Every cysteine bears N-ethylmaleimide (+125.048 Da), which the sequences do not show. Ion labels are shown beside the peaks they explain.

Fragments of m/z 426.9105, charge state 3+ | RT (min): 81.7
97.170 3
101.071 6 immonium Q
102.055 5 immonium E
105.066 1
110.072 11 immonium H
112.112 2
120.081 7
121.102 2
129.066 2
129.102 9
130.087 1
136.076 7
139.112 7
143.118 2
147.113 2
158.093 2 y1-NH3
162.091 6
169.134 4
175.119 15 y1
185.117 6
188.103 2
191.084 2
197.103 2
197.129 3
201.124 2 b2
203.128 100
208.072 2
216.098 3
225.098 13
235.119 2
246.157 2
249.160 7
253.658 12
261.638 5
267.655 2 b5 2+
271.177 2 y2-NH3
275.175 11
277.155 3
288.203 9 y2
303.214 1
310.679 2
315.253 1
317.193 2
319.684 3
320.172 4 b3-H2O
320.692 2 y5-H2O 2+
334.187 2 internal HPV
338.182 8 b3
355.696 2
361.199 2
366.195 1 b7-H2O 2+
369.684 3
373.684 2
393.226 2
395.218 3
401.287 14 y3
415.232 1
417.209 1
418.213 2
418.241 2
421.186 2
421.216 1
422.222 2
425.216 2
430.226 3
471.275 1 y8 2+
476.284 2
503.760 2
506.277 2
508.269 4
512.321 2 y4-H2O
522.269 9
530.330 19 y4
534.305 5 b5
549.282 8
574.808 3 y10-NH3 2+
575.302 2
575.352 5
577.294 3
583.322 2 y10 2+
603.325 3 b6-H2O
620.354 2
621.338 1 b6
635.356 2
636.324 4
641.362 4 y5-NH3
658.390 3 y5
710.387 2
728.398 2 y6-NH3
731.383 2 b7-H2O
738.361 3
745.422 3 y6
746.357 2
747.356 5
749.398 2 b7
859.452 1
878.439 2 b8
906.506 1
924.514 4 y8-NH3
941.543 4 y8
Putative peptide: LSHPVSQELLR (very strong, 99%)
Chemical formula: C56H95N17O17
Mass error: +0.4 ppm
Explained intensity: 31%
Bond coverage: 9 of 10
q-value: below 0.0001
Protein match: 1-phosphatidylinositol 4,5-bisphosphate phosphodiesterase gamma (sl, Q9VXH3)
Protein positions: 785-795
Species: Drosophila melanogaster
Precursor neutral mass: 1277.710 Da

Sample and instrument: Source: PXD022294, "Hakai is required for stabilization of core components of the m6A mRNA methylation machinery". Source species: Drosophila melanogaster. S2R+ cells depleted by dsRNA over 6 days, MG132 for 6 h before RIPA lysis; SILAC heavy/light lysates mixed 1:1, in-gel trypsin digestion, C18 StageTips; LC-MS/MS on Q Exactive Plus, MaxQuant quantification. Conditions of this sample: strain: S2R+; material: cells; genotype: control knockdown (lacZ dsRNA). Protein cleavage by trypsin. Instrument = Q Exactive Plus; fragmentation = HCD.